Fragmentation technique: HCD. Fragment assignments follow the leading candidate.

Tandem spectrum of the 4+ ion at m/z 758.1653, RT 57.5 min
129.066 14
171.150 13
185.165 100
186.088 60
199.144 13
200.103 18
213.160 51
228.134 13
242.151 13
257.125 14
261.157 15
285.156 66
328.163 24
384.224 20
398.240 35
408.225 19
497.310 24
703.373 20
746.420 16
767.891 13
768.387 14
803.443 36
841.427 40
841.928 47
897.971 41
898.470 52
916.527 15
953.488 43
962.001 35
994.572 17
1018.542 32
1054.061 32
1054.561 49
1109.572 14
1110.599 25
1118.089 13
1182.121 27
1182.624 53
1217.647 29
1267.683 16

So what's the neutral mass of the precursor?
The calculation (m/z − 1.00728) × 4 returns 3028.632 Da.

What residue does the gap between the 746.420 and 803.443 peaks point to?
Difference 57.023, in line with glycine (G) (residue mass 57.021).

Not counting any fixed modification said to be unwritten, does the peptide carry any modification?
The answer is no.

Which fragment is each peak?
[(261.16, "y2 +NK"), (408.23, "y3 +F"), (746.42, "y6 +PQL"), (803.44, "y7 +G"), (916.53, "y8 +L"), (1110.60, "y10 +GH"), (703.37, "y13²⁺ +SHA"), (767.89, "y14²⁺ +E"), (841.43, "y15²⁺ +F"), (897.97, "y16²⁺ +L"), (962.00, "y17²⁺ +Q"), (1018.54, "y18²⁺ +L"), (1054.06, "y19²⁺ +A"), (1118.09, "y20²⁺ +Q"), (1182.12, "y22²⁺ +GA"), (1217.65, "y23²⁺ +A"), (213.16, "b2 +LV"), (398.24, "b4 +GQ"), (497.31, "b5 +V"), (994.57, "b11"), (953.49, "y17-NH3²⁺"), (1109.57, "y20-NH3²⁺"), (1182.62, "b24-NH3²⁺"), (185.17, "a2"), (129.07, "int(AG)"), (171.15, "int(VV-CO)"), (186.09, "int(GQ)"), (199.14, "int(VV)"), (200.10, "int(AQ)"), (228.13, "int(QV)"), (242.15, "int(LQ)"), (257.13, "int(GAQ)"), (285.16, "int(VGQ)"), (328.16, "int(AGAQ)"), (384.22, "int(VGQV)"), (768.39, "y14²⁺ iso1"), (841.93, "y15²⁺ iso1"), (898.47, "y16²⁺ iso1"), (1054.56, "y19²⁺ iso1")]

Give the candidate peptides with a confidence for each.
LVGQVVAGAQALQLFESHAGHLGPQLFNK (prob. 99%)

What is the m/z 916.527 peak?
Ion y8 is the peak at m/z 916.527: the last 8 residues (LGPQLFNK), charge 1+.